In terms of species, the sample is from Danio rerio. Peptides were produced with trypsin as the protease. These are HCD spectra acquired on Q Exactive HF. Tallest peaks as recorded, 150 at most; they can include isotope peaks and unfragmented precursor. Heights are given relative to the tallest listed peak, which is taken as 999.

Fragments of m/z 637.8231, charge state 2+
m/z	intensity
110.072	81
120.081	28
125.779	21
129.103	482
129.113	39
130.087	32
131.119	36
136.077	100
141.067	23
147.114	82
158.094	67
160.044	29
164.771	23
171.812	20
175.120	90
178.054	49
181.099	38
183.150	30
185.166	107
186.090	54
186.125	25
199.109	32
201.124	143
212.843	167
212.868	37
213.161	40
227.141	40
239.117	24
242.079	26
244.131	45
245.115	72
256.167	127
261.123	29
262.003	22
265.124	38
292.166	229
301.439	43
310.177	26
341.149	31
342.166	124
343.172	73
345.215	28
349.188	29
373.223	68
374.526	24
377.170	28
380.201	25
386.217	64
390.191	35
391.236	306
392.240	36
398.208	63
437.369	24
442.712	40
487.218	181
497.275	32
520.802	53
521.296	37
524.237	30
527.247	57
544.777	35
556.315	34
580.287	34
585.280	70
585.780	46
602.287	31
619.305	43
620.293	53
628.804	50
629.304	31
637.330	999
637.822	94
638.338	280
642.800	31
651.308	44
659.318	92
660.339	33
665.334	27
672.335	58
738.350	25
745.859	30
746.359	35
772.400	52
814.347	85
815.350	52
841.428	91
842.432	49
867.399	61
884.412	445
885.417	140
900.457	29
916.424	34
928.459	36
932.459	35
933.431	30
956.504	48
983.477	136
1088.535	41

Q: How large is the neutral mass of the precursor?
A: 1273.632 Da; that is (m/z − 1.00728) times 2.

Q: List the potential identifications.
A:
- YKVPDGKPENQ, 99%

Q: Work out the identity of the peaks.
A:
* 261.123 = y2
* 487.218 = y4
* 672.335 = y6
* 884.412 = y8
* 442.712 = y8^2
* 983.477 = y9
* 292.166 = b2
* 391.236 = b3
* 660.339 = b6
* 867.399 = y8-NH3
* 373.223 = b3-H2O
* 637.822 = precursor^2
* 341.149 = internal PEN
* 398.208 = internal PDGK
* 136.077 = immonium Y
* 392.240 = b3 13C
* 885.417 = y8 13C

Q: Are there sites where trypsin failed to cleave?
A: 1 found, after K2.

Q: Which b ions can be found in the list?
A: b2, b3 and b6.